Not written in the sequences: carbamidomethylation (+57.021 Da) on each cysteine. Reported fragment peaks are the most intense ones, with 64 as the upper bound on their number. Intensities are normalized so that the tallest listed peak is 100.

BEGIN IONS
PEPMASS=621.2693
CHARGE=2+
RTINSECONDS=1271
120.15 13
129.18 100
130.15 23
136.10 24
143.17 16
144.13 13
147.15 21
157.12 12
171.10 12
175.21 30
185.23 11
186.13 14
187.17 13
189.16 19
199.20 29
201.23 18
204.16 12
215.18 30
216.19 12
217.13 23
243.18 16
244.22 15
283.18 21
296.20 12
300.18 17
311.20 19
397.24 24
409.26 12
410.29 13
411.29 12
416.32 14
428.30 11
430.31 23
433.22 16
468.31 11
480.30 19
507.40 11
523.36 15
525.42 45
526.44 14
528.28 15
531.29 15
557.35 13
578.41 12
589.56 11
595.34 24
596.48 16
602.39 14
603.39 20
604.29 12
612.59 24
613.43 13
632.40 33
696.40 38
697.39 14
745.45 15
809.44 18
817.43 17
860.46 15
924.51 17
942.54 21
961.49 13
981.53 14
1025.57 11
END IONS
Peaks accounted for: 175.21 y1, 409.26 y3, 480.30 y4, 595.34 y5, 696.40 y6, 809.44 y7, 924.51 y8, 1025.57 y9, 217.13 b2, 433.22 b4, 199.20 b2-H2O, 300.18 b3-H2O, 528.28 b5-H2O, 189.16 a2, 612.59 precursor-H2O++, 697.39 y6 M+1
First choice: DTTDLTDASM[+15.9949]R - 0.99
Modified residues: oxidation on M10
Molecular formula: C47H80N14O23S
Share of listed intensity explained: 27%
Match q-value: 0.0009
From protein: beta-N-acetylhexosaminidase (A0A913YHV9)
Location: 385-395
Taxon: Exaiptasia diaphana
Measured neutral mass: 1240.524 Da

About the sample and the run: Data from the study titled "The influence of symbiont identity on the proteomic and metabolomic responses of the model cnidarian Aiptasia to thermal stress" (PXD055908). The biological material was derived from Exaiptasia diaphana. Experimental condition: material: host tissue fraction (symbionts removed). The peptides come from proteins digested with trypsin. Note that the data were acquired on Orbitrap Fusion Lumos with HCD fragmentation. MS2 resolution: low (0.5 m/z tolerance).